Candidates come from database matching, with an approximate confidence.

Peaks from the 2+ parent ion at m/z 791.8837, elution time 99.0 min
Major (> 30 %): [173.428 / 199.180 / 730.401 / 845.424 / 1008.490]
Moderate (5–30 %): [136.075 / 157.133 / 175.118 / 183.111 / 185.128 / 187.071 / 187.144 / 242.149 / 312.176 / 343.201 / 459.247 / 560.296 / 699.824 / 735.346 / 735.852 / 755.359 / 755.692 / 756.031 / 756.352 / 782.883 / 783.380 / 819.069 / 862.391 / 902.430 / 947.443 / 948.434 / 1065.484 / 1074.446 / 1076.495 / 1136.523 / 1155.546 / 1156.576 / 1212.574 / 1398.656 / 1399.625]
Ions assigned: y(1) +R 175.118 | y(2) +H 312.176 | y(3) +F 459.247 | y(4) +T 560.296 | y(6) +GL 730.401 | y(7) +D 845.424 | y(8) +Y 1008.490 | y(9) +F 1155.546 | y(10) +G 1212.574 | y(12) +GE 1398.656 | y(12)^2 699.824 | y(13)^2 +A 735.346 | b(2) +LA 185.128 | b(3) +G 242.149 | a(2) 157.133 | precursor-H2O^2 782.883 | precursor-NH3^2 783.380 | GE internal 187.071 | imm(Y) 136.075 | y(13)^2 iso1 735.852
Candidates: {"LAGEGFYDGLTFHR": "99%"}
Modifications: none; Formula: C73H103N19O21; Theoretical neutral mass: 1581.7576 Da; Precursor mass error: -3.0 ppm; Backbone bonds with an ion: 12 of 13; From protein: Peptidyl-prolyl cis-trans isomerase (CLOSTASPAR_01643, C0CXC2); Species: [Clostridium] asparagiforme; Order taken from the database: G9-L10

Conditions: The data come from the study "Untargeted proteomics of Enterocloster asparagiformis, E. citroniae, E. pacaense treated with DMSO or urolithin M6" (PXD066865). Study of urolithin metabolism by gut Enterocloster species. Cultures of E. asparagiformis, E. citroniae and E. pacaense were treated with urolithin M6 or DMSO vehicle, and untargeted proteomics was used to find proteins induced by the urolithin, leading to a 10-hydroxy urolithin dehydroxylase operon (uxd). Sample details: material: cell lysate; treatment: vehicle (DMSO); time: 4 h. Digestion was done with trypsin. Spectra from Orbitrap Fusion.